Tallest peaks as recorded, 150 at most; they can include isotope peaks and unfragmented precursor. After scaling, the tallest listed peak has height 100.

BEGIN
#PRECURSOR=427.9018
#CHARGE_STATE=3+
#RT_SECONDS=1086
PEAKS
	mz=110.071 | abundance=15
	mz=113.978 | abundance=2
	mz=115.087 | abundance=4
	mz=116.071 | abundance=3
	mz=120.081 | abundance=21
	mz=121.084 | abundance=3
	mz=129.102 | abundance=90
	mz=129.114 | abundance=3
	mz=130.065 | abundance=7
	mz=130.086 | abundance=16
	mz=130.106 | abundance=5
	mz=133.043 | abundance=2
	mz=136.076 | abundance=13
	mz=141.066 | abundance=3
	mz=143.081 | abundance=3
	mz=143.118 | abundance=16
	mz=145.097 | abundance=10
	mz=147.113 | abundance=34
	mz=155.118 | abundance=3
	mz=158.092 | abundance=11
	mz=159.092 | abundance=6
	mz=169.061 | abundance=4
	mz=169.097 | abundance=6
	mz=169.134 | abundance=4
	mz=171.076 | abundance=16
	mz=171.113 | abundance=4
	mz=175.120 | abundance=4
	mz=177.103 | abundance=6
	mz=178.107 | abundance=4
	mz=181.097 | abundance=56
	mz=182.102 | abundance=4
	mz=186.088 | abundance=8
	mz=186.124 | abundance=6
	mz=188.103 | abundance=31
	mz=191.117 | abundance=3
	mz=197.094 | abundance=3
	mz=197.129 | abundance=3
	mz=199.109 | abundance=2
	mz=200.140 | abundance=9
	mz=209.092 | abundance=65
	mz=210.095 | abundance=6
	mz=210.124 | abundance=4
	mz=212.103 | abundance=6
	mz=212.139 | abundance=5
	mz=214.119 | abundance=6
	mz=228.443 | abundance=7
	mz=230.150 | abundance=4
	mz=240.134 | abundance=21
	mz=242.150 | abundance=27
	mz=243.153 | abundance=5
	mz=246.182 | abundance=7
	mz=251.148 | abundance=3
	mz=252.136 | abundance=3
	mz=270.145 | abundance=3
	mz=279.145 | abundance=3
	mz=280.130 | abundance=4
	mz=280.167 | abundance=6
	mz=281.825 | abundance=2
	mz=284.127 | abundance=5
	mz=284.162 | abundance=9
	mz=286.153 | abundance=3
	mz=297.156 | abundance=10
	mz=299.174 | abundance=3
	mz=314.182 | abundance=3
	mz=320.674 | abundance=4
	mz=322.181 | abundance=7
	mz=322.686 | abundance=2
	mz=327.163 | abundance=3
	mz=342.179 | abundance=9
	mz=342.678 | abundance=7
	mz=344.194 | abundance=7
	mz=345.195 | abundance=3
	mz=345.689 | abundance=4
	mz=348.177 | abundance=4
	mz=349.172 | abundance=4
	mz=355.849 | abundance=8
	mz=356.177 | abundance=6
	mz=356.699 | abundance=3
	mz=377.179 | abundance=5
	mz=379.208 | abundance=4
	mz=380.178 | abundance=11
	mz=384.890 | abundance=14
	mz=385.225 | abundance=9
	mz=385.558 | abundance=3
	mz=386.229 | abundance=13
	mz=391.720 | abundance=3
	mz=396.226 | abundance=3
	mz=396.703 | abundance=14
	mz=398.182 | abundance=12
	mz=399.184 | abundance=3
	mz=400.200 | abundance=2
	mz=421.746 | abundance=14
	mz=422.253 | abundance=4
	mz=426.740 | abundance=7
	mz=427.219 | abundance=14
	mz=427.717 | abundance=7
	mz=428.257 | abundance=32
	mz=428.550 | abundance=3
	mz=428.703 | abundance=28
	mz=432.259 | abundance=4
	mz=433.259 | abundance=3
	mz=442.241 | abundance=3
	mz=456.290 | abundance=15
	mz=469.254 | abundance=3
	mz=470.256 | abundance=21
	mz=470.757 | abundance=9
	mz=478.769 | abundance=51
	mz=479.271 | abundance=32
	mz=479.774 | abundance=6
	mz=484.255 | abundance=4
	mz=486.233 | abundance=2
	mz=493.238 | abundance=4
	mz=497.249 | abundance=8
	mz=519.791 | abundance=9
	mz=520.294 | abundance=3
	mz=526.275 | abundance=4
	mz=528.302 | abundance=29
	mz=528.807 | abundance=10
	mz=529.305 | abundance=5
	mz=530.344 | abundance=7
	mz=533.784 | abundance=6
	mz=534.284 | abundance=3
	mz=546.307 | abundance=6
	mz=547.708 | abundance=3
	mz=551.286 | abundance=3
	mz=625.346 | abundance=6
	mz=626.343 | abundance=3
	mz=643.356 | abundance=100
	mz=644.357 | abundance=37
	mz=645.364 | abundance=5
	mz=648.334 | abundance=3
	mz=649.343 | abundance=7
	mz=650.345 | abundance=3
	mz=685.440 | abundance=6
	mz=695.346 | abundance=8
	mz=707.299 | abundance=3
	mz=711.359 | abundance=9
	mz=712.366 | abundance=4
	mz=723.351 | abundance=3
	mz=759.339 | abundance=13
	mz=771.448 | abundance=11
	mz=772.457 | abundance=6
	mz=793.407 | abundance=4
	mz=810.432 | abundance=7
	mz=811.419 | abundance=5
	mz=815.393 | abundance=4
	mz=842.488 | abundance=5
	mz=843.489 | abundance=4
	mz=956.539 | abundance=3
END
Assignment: EPVNAKPNWVK
Reliability: confident, 99%
Modified residues: none
Calculated monoisotopic mass: 1280.6877 Da
Backbone bonds with an ion: 10 of 10
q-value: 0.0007
Protein: NADH dehydrogenase [ubiquinone] 1 subunit C1, mitochondrial (Ndufc1, A6JV65)
Organism: Rattus norvegicus
Order not shown by the fragments: none
Fragment matches:
129.102 → y1-H2O
130.086 → y1-NH3
147.113 → y1
159.092 → imm W
199.109 → a2
209.092 → b2-H2O
210.095 → b2-H2O M+1
246.182 → y2
314.182 → int(NAK)
322.181 → y5++
322.686 → y5++ M+1
384.890 → y10+++
385.225 → y10+++ M+1
385.558 → y10+++ M+2
386.229 → y6++
398.182 → int(PNW)
399.184 → int(PNW) M+1
400.200 → int(NWV)
421.746 → y7++
432.259 → y3
433.259 → y3 M+1
470.256 → y8-NH3++
470.757 → y8-NH3++ M+1
478.769 → y8++
479.271 → y8++ M+1
479.774 → y8++ M+2
493.238 → b5-H2O
497.249 → int(PNWV)
519.791 → y9-NH3++
520.294 → y9-NH3++ M+1
526.275 → int(KPNW)
528.302 → y9++
528.807 → y9++ M+1
529.305 → y9++ M+2
546.307 → y4
643.356 → y5
644.357 → y5 M+1
645.364 → y5 M+2
771.448 → y6
772.457 → y6 M+1
842.488 → y7
843.489 → y7 M+1
956.539 → y8

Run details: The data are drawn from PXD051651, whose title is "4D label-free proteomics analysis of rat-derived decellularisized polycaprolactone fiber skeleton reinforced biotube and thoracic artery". The sample was taken from Rattus norvegicus. Conditions of this sample: material: decellularized polycaprolactone fiber reinforced biotube. Digested with trypsin. The instrument was Orbitrap Fusion, and the fragmentation method was HCD.